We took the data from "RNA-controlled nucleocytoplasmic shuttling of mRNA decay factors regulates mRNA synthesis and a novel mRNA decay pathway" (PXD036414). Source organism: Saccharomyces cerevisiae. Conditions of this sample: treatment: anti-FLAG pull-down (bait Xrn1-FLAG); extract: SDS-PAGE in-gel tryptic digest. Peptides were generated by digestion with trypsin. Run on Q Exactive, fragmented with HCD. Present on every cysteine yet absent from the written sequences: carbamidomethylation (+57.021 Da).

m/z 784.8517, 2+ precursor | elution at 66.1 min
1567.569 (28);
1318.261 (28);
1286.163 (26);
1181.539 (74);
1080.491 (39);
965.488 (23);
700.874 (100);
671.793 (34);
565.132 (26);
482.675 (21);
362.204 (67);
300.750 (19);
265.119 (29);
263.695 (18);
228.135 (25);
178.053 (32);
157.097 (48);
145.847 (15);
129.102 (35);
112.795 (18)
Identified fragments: y3 362.204; y9 1080.491; y10 1181.539; b2 157.097; b3 228.135; a2 129.102
Call: VGACTDEEMTISQK [0.90]
Mods: only the fixed ones; Molecular formula: C62H105N17O26S2; Theoretical neutral mass: 1567.6858 Da; Mass error: +1.9 ppm; Share of listed intensity explained: 41%; Protein: Exosome complex component RRP43 (RRP43, P25359); Location: 141-154; Precursor neutral mass: 1567.689 Da; Residues whose order the peaks leave open: V1-G2, D6-I11, S12-K14